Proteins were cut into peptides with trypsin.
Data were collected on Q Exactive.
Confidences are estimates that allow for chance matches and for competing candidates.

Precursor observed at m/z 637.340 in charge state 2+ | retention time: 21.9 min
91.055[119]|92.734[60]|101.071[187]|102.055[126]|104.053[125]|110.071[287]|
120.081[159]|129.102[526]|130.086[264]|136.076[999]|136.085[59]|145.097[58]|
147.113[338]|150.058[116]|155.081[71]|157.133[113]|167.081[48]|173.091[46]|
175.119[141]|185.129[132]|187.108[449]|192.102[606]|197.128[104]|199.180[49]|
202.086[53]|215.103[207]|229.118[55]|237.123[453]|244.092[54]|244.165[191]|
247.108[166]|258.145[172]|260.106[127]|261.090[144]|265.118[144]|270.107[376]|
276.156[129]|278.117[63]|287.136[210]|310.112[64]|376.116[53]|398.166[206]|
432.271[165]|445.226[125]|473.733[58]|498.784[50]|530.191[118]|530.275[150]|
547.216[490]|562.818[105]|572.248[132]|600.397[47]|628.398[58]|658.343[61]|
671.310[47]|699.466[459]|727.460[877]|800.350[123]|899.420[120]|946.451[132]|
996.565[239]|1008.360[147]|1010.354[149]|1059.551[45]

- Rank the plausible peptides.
  FKRPVVPGDQM
Estimated confidence: 99%

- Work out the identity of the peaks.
  101.07 Q immonium; 104.05 M immonium; 120.08 F immonium; 150.06 y1+; 260.11 y2-H2O+; 261.09 y2-NH3+; 270.11 internal PGD; 278.12 y2+; 376.12 y3-NH3+; 398.17 internal PGDQ; 432.27 b3+; 498.78 b9++; 530.19 y5-NH3+; 547.22 y5+; 562.82 b10++; 600.40 a5+; 628.40 b5+; 699.47 a6+; 727.46 b6+; 996.57 b9+